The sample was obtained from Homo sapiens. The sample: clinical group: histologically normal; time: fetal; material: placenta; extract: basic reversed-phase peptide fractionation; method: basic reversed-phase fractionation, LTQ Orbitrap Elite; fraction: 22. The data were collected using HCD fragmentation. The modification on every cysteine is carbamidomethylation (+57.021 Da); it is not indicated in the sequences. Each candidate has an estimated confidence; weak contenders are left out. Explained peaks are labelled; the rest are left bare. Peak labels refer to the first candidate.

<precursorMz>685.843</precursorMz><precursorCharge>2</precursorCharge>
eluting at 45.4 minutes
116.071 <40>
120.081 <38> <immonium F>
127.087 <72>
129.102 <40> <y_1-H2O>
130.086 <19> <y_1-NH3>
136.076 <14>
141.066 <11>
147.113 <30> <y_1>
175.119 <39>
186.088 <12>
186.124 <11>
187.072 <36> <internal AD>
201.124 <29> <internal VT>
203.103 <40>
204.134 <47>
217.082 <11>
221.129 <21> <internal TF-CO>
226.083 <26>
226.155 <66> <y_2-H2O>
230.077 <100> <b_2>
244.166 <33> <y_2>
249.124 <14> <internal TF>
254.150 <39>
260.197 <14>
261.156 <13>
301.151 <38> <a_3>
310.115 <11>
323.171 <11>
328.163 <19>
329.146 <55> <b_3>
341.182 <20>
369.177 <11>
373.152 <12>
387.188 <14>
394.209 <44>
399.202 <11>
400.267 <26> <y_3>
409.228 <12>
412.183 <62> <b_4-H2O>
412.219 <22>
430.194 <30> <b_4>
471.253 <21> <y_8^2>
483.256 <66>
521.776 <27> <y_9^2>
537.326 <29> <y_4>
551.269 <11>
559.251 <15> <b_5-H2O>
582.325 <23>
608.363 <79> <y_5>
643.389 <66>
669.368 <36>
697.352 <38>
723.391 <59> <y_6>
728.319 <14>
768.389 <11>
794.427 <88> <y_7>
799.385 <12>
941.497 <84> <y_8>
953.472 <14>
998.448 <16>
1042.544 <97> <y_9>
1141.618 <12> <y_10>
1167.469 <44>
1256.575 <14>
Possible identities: {"[Carbamyl]-GEVTFADAHRPK": "almost certain"}
Modified residues: carbamylation on the N-terminus | Elemental formula: C59H91N19O19 | Calculated mass: 1369.6739 Da | Bonds covered: 10 of 11 | Taxon: Homo sapiens